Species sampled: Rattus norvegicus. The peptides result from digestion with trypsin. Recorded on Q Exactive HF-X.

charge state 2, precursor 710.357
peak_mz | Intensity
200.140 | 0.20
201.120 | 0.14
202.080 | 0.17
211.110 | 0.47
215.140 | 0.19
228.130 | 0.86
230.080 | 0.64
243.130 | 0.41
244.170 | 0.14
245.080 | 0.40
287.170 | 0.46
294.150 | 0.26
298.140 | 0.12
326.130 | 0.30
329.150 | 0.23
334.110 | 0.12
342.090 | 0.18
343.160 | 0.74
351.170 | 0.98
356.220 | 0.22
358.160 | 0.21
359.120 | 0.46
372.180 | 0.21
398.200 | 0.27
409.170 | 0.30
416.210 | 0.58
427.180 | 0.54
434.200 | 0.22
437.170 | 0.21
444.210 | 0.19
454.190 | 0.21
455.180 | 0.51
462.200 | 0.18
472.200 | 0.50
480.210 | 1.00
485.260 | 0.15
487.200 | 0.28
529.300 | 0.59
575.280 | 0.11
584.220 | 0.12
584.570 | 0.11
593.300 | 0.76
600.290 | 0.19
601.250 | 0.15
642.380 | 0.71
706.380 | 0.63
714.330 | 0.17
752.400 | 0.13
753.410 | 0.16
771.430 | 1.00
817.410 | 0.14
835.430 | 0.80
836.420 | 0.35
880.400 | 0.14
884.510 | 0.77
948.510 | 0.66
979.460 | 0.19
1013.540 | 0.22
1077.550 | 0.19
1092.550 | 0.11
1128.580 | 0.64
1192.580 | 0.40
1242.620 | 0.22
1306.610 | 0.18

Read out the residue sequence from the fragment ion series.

Precursor: m/z 710.357; charge: 2+; neutral mass: 1418.699 Da.

From the C-terminus, the y series, with water plus one proton (19.018) as its origin:
y2 294.150: +275.132 = perhaps F + Q, or K + M(+15.99) (order unknown)
y3 351.170: +57.020 = G
y4 480.210: +129.040 = E
y5 593.300: +113.090 = L/I
y6 706.380: +113.080 = L/I
y7 835.430: +129.050 = E
y8 948.510: +113.080 = L/I
y9 1077.550: +129.040 = E
y10 1192.580: +115.030 = D
y11 1306.610: +114.030 = N
Subtracting the last y ion from MH+: 113.10 = L/I

b series (read from the N-terminus; start 1.007, a proton):
b2 228.130: +227.123 = perhaps A + R, or L/I + N, or Q + V (order unknown)
b3 343.160: +115.030 = D
b4 472.200: +129.040 = E
b6 714.330: +242.130 = perhaps E + L/I, or K + N (order unknown)

These steps get as far as LNDELELLEG<gap 275.132>, leaving the gaps open. L stands for leucine or isoleucine, which have the same mass.

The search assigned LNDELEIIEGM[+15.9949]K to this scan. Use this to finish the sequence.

M[+15.9949]K accounts for the 275.132 gap (calc. 275.130).
The whole peptide comes to 1418.696 Da, against 1418.699 measured.

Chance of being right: 0.99
Peak annotations:
771.430	y7-CH4SO+
480.210	y4+
351.170	y3+
228.130	b2+
835.430	y7+
884.510	y8-CH4SO+
593.300	y5+
343.160	b3+
642.380	y6-CH4SO+
948.510	y8+
1128.580	y10-CH4SO+
706.380	y6+
529.300	y5-CH4SO+
455.180	b4-NH3+
472.200	b4+
211.110	b2-NH3+
287.170	y3-CH4SO+
359.120	int. NDE
1192.580	y10+
326.130	b3-NH3+
487.200	int. DELE
294.150	y2+
1242.620	y11-CH4SO+
356.220	int. LEI
454.190	b4-H2O+
358.160	int. DEL
200.140	a2+
1077.550	y9+
444.210	a4+
462.200	y4-H2O+
1306.610	y11+
714.330	b6+
485.260	int. ELEI
817.410	y7-H2O+
575.280	y5-H2O+